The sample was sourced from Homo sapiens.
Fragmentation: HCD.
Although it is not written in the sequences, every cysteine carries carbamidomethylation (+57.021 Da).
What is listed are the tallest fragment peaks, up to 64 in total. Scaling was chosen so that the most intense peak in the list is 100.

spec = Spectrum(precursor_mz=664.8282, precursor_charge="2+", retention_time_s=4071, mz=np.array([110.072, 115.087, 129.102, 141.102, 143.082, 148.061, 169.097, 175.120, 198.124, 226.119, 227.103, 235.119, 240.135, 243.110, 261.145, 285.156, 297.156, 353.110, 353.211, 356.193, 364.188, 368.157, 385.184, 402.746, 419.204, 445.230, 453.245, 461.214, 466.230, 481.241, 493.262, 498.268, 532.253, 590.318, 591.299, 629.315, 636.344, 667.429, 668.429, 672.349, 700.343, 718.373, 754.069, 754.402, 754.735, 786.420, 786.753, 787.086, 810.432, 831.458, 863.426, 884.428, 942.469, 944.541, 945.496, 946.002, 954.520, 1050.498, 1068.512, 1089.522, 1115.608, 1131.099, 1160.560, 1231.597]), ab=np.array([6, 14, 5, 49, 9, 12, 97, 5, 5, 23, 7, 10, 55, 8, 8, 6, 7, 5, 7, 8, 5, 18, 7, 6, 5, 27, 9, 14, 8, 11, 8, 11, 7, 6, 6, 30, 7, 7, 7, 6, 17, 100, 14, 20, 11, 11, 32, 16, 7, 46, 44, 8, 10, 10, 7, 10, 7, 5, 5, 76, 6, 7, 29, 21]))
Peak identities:
| m/z | ion |
|---|---|
| 110.07 | imm(H) |
| 115.09 | int AA-28 |
| 141.10 | a2 |
| 143.08 | int AA |
| 148.06 | y1 |
| 169.10 | b2 |
| 227.10 | int PE |
| 235.12 | int PH |
| 240.14 | b3 |
| 261.15 | y2 |
| 419.20 | int PHPS |
| 445.23 | y4 |
| 461.21 | int PEPH |
| 466.23 | b5 |
| 591.30 | b12(2+) |
| 629.32 | y6 |
| 672.35 | a7 |
| 700.34 | b7 |
| 863.43 | y8 |
| 884.43 | b9 |
| 1050.50 | b11-18 |
| 1068.51 | b11 |
| 1089.52 | y10 |
| 1160.56 | y11 |
| 1231.60 | y12 |
Assignment: PAAPEPHPSPSLE
Probability: 0.99
Mods: none
Formula: C59H89N15O20
Monoisotopic mass: 1327.6408 Da
Mass error: +0.8 ppm
Cleavages seen: 8 of 12
From protein: Proline-rich protein 27 (PRR27, Q6MZM9)
Protein positions: 203-215
Taxon: Homo sapiens